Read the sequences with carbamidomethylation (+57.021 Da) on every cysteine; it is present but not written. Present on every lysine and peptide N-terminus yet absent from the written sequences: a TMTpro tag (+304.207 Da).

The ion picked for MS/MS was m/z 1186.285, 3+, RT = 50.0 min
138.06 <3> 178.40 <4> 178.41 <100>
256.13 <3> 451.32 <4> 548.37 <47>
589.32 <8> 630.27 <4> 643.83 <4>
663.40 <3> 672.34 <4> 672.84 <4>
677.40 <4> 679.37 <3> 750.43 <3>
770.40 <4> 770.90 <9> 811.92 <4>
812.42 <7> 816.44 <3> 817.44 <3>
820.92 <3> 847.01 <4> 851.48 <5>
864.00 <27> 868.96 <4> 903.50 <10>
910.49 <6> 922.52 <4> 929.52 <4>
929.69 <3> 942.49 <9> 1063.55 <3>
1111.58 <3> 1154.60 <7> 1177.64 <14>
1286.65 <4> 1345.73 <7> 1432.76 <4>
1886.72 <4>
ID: M[Oxidation]QVHIQNDGPVTIELESPAPGTATSDPK (secure)
Monoisotopic mass: 3555.8376 Da | Matched intensity: 45% | Bond coverage: 16 of 27 | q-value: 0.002 | From protein: D-aminoacyl-tRNA deacylase 1 (DTD1, Q8TEA8) | Species: Homo sapiens | Observed mass: 3555.833 Da | Order not shown by the fragments: M1-V3, Q6-D8, P10-V11, I13-E16, P18-A19, P20-T22
Assigned peaks:
256.13: internal SPA
451.32: y1
548.37: y2
589.32: y9(2+)
643.83: b8(2+)
663.40: y3
672.34: b9(2+)
672.84: b9(2+) 13C
679.37: b3
750.43: y4
770.40: b11(2+)
811.92: b12-H2O(2+)
812.42: b12-H2O(2+) 13C
816.44: b4
817.44: b4 13C
820.92: b12(2+)
851.48: y5
922.52: y6
929.52: b5
1063.55: y8-NH3
1154.60: b7-NH3
1177.64: y9
1286.65: b8
1345.73: y11
1432.76: y12

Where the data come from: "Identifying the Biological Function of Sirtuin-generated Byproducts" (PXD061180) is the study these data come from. The specimen is from Homo sapiens. The sample: strain: HCT116; material: cell lysate; extract: soluble fraction after 48-58 °C heat gradient; multiplexed treatments: water control, O-acetyl-ADP-ribose, ADP-ribose, nicotinamide, NAD, AMP (1 mM each). Proteolysis was carried out with trypsin. The instrument in this experiment was Orbitrap Fusion Lumos; ions were fragmented by HCD.